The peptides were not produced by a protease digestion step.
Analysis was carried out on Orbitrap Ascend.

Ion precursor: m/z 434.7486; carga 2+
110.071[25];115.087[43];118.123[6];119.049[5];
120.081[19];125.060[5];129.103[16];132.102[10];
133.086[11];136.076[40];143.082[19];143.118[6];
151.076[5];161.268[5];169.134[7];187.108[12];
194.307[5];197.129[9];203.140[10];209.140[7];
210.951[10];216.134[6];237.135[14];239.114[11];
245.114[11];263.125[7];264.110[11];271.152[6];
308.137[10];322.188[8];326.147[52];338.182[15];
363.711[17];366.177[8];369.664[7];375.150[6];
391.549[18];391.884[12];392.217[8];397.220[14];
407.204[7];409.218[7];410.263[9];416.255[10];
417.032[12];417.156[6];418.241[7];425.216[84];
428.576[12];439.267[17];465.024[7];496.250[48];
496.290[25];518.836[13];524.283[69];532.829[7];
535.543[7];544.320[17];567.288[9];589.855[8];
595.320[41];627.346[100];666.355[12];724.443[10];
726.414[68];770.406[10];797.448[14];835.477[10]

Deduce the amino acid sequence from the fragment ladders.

With m/z 434.7486 and charge 2+, the precursor has a neutral mass of 867.483 Da.

y fragments, read from the C-terminus, starting with one water and one proton (19.018):
y1 132.102: +113.084 = L/I
y2 203.140: +71.038 = A
y4 439.267: +236.127 = a gap consistent with H + V
y6 627.346: +188.079 = a gap consistent with G + M, or S + T
y7 726.414: +99.068 = V
y8 797.448: +71.034 = A
From the end of the y ladder to the whole peptide (MH+): 71.04 = A

b ladder as read from the N-terminus, with a proton (1.007) as the base:
b2 143.082: +142.075 = maybe A + A
b ion 567.288: +424.206 = a gap (residues unknown)
b ion 666.355: +99.067 = V
Delta (MH+ - H2O - last b): 184.12 = a gap consistent with A + L/I

The complement of y 439.267 lies 137.06 from b 567.288: H

Putting the steps together: AAV(188.079 Da)HVAL. This is not a full sequence. Any L could be I.

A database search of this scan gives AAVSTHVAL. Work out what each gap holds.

188.079 = ST (calculated 188.080)
Calculated mass 867.481 Da; observed 867.483 Da.

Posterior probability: 99%
Fragment ions: 110.071 is immonium H; 115.087 is a2; 132.102 is y1; 143.082 is b2; 203.140 is y2; 308.137 is int(STH-H2O); 326.147 is int(STH); 338.182 is int(THV); 363.711 is y7^2; 409.218 is int(THVA); 425.216 is int(VSTH); 439.267 is y4; 567.288 is b6; 627.346 is y6; 666.355 is b7; 726.414 is y7; 797.448 is y8